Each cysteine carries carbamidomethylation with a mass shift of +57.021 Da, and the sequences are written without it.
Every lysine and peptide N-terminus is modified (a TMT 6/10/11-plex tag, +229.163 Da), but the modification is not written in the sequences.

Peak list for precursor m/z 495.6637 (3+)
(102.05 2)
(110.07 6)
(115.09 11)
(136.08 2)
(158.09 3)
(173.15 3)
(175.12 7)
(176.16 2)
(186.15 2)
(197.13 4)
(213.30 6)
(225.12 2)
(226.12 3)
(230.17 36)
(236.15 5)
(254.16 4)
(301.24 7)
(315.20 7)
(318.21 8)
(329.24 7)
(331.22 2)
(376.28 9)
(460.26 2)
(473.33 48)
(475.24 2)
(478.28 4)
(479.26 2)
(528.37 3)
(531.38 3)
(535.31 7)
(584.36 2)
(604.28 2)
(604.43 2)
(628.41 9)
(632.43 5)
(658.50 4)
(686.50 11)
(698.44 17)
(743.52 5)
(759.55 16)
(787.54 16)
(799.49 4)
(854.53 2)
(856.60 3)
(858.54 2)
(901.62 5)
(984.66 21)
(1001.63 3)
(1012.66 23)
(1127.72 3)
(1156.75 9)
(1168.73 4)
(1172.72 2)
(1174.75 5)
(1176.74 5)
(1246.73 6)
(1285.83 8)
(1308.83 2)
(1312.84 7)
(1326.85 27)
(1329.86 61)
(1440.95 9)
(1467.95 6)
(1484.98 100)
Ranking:
  VKTPQPK: confident
PTMs: only the fixed ones
Precursor error: -0.1 ppm
Share of listed intensity explained: 54%
Source protein: Histone H1.3 (H1-3, P16402)
Protein's organism: Homo sapiens
Observed mass: 1483.969 Da
Fragment matches:
intact tag: 230.17
a1: 301.24
b1: 329.24
y1: 376.28
y2: 473.33
y3-NH3: 584.36
a2: 658.50
b2: 686.50
y4: 698.44
a3: 759.55
b3: 787.54
y5: 799.49
a5: 984.66
b5: 1012.66
y6: 1156.75
precursor: 1484.98

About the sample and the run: Material from Homo sapiens was analysed. Sample conditions: material: esophageal biopsy; multiplexed: Barrett's esophagus, paired adjacent normal and non-Barrett's control biopsies. Proteolytic enzyme: trypsin. The measurements were made on Q Exactive HF-X. The peak lists were processed by MaxQuant, which moves fragments of known charge to their 1+ m/z.